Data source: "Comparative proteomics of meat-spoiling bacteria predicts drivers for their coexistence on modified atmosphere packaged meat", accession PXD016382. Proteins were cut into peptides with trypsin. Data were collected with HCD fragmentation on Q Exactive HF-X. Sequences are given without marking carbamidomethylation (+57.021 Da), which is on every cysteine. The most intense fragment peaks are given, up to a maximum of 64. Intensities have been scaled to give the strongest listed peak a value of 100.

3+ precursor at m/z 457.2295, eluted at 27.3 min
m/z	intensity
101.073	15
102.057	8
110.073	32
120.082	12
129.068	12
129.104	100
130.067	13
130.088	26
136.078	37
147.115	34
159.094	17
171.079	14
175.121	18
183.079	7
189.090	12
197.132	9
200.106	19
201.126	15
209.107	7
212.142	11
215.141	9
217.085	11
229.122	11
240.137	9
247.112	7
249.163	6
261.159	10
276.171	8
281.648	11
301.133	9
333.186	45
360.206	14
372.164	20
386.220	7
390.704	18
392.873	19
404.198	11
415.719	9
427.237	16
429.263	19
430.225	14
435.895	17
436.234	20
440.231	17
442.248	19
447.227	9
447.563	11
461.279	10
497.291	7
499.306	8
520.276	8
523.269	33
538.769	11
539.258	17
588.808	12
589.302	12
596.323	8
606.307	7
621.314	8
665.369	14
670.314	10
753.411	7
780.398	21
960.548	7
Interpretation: M[+15.9949]KQWN[+0.9840]GFKGEK
Confidence: strong, 95%
Runners-up: none
Mods: oxidation on M1 and deamidation on N5; Elemental formula: C61H92N16O18S; Precursor error: +12.4 ppm; Explained intensity: 42%; Neutral mass: 1368.667 Da
Annotation:
101.073	15	imm. Q
102.057	8	imm. E
110.073	32	?
120.082	12	imm. F
129.068	12	?
129.104	100	y1-H2O
130.067	13	y2-NH3 2+
130.088	26	y1-NH3
136.078	37	?
147.115	34	y1
159.094	17	imm. W
171.079	14	?
175.121	18	?
183.079	7	?
189.090	12	?
197.132	9	?
200.106	19	?
201.126	15	?
209.107	7	?
212.142	11	b2-CH4SO
215.141	9	?
217.085	11	?
229.122	11	?
240.137	9	?
247.112	7	?
249.163	6	?
261.159	10	?
276.171	8	?
281.648	11	?
301.133	9	?
333.186	45	y6 2+
360.206	14	?
372.164	20	?
386.220	7	?
390.704	18	y7 2+
392.873	19	?
404.198	11	b3
415.719	9	?
427.237	16	?
429.263	19	?
430.225	14	?
435.895	17	precursor-CH4SO 3+
436.234	20	precursor-CH4SO 3+ isotope
440.231	17	?
442.248	19	?
447.227	9	?
447.563	11	?
461.279	10	y4
497.291	7	?
499.306	8	?
520.276	8	?
523.269	33	?
538.769	11	y9-H2O 2+
539.258	17	y9-NH3 2+
588.808	12	?
589.302	12	?
596.323	8	?
606.307	7	?
621.314	8	?
665.369	14	y6
670.314	10	?
753.411	7	?
780.398	21	y7
960.548	7	?